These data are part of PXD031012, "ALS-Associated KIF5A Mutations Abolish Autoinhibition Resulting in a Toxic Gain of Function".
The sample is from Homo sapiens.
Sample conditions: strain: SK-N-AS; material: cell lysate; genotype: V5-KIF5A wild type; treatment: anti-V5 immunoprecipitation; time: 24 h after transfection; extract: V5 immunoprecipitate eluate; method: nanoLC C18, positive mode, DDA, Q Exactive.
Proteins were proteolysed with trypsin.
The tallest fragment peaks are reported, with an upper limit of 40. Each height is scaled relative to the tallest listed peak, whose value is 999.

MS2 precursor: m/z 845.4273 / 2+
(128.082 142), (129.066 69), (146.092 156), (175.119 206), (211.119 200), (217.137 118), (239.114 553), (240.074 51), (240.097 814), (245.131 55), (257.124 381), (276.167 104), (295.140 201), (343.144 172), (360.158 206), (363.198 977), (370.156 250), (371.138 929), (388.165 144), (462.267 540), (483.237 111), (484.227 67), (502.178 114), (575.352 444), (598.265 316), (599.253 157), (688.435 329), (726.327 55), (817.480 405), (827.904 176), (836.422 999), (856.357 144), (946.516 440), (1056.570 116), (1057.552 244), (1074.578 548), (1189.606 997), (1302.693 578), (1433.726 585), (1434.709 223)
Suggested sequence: QQMLDQEELLVSTR
How sure: 0.99
Elemental formula: C70H120N20O26S
Mass error: -0.2 ppm
Share of listed intensity explained: 90%
Bond coverage: 12 of 13
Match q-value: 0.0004
From protein: Kinesin heavy chain isoform 5A (KIF5A, Q12840)
Observed mass: 1688.840 Da
Residues whose order the peaks leave open: none
Peak labels: y_1 = 175.119, y_2 = 276.167, y_3 = 363.198, y_4 = 462.267, y_5 = 575.352, y_6 = 688.435, y_7 = 817.480, y_8 = 946.516, y_9 = 1074.578, y_10 = 1189.606, y_11 = 1302.693, y_12 = 1433.726, b_2 = 257.124, b_3 = 388.165, y_9-H2O = 1056.570, y_9-NH3 = 1057.552, b_2-H2O = 239.114, b_2-NH3 = 240.097, b_3-H2O = 370.156, b_3-NH3 = 371.138, b_4-H2O = 483.237, b_4-NH3 = 484.227, b_5-H2O = 598.265, b_5-NH3 = 599.253, b_6-H2O = 726.327, b_7-NH3 = 856.357, prec-H2O^2+ = 836.422, internal ML-CO = 217.137, internal ML = 245.131, internal MLD = 360.158, internal DQEE = 502.178